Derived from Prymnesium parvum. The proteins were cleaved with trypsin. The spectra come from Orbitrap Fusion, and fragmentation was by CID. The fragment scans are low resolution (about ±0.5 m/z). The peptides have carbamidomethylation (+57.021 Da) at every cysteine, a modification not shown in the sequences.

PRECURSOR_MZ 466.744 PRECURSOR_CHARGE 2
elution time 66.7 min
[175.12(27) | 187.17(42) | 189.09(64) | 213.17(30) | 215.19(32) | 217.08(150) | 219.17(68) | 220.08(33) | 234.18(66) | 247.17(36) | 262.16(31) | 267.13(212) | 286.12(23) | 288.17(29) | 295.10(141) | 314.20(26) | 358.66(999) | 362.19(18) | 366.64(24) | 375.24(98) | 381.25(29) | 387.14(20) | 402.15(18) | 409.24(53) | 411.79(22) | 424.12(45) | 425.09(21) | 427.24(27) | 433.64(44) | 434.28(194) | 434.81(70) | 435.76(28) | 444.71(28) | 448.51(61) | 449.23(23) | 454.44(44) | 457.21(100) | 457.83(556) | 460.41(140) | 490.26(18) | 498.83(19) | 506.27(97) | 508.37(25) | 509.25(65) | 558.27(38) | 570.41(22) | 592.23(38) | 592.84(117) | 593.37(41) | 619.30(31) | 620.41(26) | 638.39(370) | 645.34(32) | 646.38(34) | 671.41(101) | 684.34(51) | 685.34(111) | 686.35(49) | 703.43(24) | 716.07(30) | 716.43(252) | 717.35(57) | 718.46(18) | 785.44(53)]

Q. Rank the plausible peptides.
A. DTPLMSIR [almost certain, 99%]

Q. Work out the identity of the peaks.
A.
- y1, 175.12
- a2, 189.09
- b2, 217.08
- a3, 286.12
- y2, 288.17
- b3, 314.20
- y6^2+, 358.66
- y3, 375.24
- b4, 427.24
- parent-H2O^2+, 457.83
- y4, 506.27
- b5, 558.27
- y5, 619.30
- b6, 645.34
- y6, 716.43
- y6 isotope, 717.35

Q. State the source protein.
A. Coatomer subunit alpha (AB1Y20_023311, A0AB34JGL1), residues 404 to 411.

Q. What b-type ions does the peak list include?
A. b2, b3, b4, b5 and b6.

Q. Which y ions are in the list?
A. y1, y2, y3, y4, y5 and y6.